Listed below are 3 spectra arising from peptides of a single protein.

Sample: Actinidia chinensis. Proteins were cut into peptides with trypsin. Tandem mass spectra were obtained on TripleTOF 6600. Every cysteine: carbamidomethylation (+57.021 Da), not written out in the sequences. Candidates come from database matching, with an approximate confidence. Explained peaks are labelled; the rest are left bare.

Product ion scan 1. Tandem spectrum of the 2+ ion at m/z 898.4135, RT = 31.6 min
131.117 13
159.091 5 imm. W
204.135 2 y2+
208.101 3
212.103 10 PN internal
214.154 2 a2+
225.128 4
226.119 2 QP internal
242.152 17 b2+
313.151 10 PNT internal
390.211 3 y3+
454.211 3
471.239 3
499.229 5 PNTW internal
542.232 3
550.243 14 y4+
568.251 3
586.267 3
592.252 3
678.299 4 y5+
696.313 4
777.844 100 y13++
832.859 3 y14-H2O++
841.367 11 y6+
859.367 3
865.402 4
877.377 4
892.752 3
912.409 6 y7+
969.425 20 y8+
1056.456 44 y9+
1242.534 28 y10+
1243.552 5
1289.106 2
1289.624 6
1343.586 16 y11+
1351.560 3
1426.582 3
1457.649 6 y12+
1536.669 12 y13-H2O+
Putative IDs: {"IQPNTWSGAYQCWGK": "99%"}

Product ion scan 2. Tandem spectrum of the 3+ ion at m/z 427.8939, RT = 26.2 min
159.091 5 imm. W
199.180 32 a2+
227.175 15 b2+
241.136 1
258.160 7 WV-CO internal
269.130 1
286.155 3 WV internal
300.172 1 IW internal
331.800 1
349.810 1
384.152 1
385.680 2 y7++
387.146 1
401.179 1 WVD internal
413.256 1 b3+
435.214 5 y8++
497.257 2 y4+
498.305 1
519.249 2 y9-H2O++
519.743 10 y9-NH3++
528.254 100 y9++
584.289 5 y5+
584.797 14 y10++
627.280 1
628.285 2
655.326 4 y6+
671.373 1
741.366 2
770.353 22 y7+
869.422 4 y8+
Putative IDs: {"IIWVDASGQHR": "99%"}

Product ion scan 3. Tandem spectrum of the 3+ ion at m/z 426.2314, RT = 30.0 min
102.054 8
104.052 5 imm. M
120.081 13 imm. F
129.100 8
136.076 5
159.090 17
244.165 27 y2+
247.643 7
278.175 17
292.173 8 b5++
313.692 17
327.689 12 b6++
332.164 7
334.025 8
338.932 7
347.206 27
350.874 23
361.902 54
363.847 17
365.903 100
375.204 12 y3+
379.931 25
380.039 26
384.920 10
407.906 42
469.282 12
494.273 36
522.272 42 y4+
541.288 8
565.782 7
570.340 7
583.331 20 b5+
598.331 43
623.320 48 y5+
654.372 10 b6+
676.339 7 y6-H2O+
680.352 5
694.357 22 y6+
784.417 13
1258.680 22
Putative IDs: {"KHGFLATFMPK": "99%"}

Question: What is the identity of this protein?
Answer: Protein fluG like (CEY00_Acc03164, A0A2R6RS85).

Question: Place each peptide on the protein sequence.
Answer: IIWVDASGQHR (415-425), KHGFLATFMPK (625-635), IQPNTWSGAYQCWGK (702-716).

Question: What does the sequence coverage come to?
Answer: 37 of 843 residues, which is 4%.